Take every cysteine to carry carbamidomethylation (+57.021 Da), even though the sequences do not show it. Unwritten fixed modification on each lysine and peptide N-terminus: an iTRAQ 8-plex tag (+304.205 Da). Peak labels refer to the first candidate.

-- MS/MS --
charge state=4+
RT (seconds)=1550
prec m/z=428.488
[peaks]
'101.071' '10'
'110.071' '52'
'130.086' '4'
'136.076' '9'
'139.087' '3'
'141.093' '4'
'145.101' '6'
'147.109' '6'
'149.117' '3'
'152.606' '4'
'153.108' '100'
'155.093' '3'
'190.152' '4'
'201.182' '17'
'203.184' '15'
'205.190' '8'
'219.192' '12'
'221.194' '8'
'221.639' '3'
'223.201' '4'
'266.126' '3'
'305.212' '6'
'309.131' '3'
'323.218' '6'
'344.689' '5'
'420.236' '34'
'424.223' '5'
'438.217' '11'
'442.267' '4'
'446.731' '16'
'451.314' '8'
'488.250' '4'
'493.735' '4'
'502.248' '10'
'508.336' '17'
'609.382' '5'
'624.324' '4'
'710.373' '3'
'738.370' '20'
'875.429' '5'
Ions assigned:
451.314,y1 +K
508.336,y2 +G
609.382,y3 +T
420.236,b1 +D
624.324,b3 +FG
738.370,b4 +N
875.429,b5 +H
438.217,b5^2
502.248,b6^2 +Q
493.735,b6-NH3^2
710.373,a4
101.071,immonium Q
110.071,immonium H
305.212,cleaved tag
Proposed peptide: DFGNHQVTGK
Conf.: very high
Mods: only the fixed ones; Molecular formula: C61[13C]14H119N21[15N]2O22; Bond coverage: 8 of 9; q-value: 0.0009; Species: Capra hircus; Order taken from the database: F2-G3

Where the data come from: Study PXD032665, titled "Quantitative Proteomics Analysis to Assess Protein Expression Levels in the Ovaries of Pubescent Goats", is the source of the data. Organism of origin: Capra hircus. The sample: strain: Anhui white goat; material: ovary; itraq mix: prepubertal and pubertal ovaries. Digest: trypsin. MS instrument: Q Exactive HF.